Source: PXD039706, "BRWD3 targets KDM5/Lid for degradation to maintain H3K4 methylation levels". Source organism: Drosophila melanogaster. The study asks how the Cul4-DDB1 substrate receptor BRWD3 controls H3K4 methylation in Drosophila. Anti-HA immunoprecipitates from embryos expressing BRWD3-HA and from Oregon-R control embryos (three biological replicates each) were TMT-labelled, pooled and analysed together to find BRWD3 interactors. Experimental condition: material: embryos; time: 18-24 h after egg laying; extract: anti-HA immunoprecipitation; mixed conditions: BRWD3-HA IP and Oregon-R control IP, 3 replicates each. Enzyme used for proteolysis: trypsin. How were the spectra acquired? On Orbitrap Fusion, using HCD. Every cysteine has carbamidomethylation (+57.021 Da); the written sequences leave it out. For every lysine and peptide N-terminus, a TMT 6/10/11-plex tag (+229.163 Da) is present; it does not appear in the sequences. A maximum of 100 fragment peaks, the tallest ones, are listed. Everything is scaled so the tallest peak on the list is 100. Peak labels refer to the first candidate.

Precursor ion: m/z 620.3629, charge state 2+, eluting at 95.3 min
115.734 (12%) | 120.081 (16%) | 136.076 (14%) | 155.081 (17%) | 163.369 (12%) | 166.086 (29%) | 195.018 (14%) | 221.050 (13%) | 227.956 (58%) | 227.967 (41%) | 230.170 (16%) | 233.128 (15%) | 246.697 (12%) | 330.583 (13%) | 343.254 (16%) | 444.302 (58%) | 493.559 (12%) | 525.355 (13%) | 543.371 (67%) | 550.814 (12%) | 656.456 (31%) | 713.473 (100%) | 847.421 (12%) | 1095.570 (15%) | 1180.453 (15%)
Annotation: 166.086 [y1 +F], 343.254 [b1 +I], 444.302 [b2 +T], 543.371 [b3 +V], 656.456 [b4 +L], 713.473 [b5 +G], 525.355 [b3-H2O], 155.081 [internal GP], 120.081 [immonium F], 136.076 [immonium Y], 230.170 [tag ion]
Candidate peptides: {"ITVLGPYTF": "99%"}
Mass error: -0.1 ppm | Cleavages seen: 6 of 8 | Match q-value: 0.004 | Taxon: Drosophila melanogaster | Precursor neutral mass: 1238.711 Da | Specificity: one end was not made by the enzyme | Order not fixed by the main ion series: P6-T8